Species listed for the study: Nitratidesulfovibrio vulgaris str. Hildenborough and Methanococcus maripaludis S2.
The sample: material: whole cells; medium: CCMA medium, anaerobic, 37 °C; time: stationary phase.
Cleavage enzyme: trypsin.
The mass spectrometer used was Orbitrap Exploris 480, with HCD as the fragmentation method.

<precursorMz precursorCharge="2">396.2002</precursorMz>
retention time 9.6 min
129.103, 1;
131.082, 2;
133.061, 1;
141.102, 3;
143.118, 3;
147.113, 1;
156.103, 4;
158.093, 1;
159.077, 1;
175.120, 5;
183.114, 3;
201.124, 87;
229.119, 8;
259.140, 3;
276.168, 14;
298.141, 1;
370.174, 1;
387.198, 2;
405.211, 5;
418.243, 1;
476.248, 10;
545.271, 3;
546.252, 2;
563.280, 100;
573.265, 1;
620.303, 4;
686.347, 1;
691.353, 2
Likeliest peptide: DISAETR
Estimated probability: 99%
PTMs: none; Elemental formula: C31H54N10O14; Calculated mass: 790.3821 Da; Mass error: +4.7 ppm; Explained intensity: 90%; Cleavages seen: 5 of 6; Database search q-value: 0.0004; Source protein: Ribosomal protein S1, putative (DVU_1469, Q72C15); Stretches of unproven order: D1-I2
Explained peaks:
131.082: int. SA-28
158.093: y1-17
159.077: int. SA
175.120: y1
201.124: a2
229.119: b2
259.140: y2-17
276.168: y2
298.141: b3-18
387.198: prec-18^2+
405.211: y3
476.248: y4
545.271: y5-18
546.252: y5-17
563.280: y5